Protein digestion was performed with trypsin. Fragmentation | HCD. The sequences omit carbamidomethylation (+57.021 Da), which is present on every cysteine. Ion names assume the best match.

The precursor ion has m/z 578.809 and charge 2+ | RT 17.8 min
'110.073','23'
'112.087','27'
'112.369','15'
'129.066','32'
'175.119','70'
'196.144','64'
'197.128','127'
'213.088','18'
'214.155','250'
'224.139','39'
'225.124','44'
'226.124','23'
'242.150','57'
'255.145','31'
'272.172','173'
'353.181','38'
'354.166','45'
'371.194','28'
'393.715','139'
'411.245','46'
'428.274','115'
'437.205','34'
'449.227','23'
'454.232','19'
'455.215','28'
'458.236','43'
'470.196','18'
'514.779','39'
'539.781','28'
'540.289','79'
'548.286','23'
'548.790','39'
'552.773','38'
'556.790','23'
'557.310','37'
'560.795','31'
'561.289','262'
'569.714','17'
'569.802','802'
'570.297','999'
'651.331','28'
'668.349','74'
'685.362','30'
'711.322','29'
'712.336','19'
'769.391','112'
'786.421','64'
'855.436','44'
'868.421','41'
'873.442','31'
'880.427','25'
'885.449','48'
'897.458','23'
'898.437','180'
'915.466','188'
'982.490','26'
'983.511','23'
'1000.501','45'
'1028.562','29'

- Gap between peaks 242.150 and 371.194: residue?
  Difference 129.044, in line with glutamate (E) (residue mass 129.043).

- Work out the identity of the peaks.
  y1 +R at 175.119; y2 +P at 272.172; y3 +R at 428.274; y4 +E at 557.310; y6 +TQ at 786.421; y6^2 at 393.715; y7 +E at 915.466; y7^2 at 458.236; y8 +I at 1028.562; y8^2 at 514.779; b2 +QI at 242.150; b3 +E at 371.194; b7 at 885.449; b8 +P at 982.490; y2-17 at 255.145; y3-17 at 411.245; y4-17 at 540.289; y5-17 at 668.349; y6-17 at 769.391; y7-18 at 897.458; y7-17 at 898.437; y7-18^2 at 449.227; b2-18 at 224.139; b2-17 at 225.124; b3-18 at 353.181; b3-17 at 354.166; b4-18 at 454.232; b4-17 at 455.215; b7-17 at 868.421; a2 at 214.155; prec-18^2 at 569.802; prec-17^2 at 570.297; immonium R-17 at 112.087

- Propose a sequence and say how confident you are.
  QIETQERPR
Confidence: very high

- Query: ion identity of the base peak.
  m/z 570.297 is prec-17^2: the whole peptide after loss of ammonia.

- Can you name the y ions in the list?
  y1, y2, y3, y4, y6, y7 and y8.